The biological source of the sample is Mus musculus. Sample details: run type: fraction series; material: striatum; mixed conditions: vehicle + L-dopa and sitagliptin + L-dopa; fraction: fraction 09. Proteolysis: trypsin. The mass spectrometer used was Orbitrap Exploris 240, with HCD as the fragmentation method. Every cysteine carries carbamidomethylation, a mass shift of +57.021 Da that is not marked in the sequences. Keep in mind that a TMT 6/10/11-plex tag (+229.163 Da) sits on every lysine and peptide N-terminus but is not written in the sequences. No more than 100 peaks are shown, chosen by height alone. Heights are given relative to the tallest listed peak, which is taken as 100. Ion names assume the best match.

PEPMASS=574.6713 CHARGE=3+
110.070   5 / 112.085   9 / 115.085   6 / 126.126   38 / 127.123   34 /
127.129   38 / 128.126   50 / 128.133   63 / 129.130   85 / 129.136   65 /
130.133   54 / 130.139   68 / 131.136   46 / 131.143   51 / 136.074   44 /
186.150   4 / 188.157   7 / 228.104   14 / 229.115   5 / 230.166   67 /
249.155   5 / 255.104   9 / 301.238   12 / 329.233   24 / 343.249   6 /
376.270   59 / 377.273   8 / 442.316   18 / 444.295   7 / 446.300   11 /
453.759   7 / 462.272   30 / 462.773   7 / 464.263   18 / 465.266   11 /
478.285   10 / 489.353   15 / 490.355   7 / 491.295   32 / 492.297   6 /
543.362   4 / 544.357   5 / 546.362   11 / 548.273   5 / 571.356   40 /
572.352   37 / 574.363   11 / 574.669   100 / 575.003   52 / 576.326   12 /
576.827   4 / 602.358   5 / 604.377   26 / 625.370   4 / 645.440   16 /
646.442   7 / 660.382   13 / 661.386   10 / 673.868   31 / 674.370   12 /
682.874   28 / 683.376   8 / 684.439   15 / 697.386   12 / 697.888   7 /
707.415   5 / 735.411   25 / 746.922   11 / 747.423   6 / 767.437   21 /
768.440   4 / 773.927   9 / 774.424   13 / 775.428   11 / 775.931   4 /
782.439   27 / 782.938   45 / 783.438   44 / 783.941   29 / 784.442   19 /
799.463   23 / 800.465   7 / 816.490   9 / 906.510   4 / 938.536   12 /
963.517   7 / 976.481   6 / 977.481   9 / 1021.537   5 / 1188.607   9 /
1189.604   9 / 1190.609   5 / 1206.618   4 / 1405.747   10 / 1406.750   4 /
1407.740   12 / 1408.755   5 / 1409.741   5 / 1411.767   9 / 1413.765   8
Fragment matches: 112.085 (imm R-NH3), 126.126 (reporter ion), 127.123 (reporter ion), 127.129 (reporter ion), 128.126 (reporter ion), 128.133 (reporter ion), 129.130 (reporter ion), 129.136 (reporter ion), 130.133 (reporter ion), 130.139 (reporter ion), 131.136 (reporter ion), 131.143 (reporter ion), 136.074 (imm Y), 229.115 (internal LD), 230.166 (whole tag), 301.238 (a1), 329.233 (b1), 376.270 (y1), 377.273 (y1 iso1), 442.316 (b2), 453.759 (y5-NH3++), 462.272 (y5++), 462.773 (y5++ iso1), 478.285 (b6++), 491.295 (y2), 492.297 (y2 iso1), 543.362 (a3), 548.273 (internal LDRY), 571.356 (b3), 574.669 (precursor+++), 575.003 (precursor+++ iso1), 576.326 (y7++), 576.827 (y7++ iso1), 604.377 (y3), 673.868 (b9++), 674.370 (b9++ iso1), 684.439 (b4), 697.386 (y9++), 697.888 (y9++ iso1), 767.437 (y4), 768.440 (y4 iso1), 799.463 (b5), 800.465 (b5 iso1), 906.510 (y5-NH3), 938.536 (b6-NH3), 1021.537 (y6-NH3)
Rank 1: VIELDRYLDK, high, 99%
Modifications: only the fixed ones
Chemical formula: C73[13C]8H134N16[15N]2O22
Precursor mass error: -12.1 ppm
Share of listed intensity explained: 67%
Backbone bonds with an ion: 9 of 9
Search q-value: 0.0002
Protein: Ectonucleotide pyrophosphatase/phosphodiesterase family member 5 (Enpp5, Q9EQG7)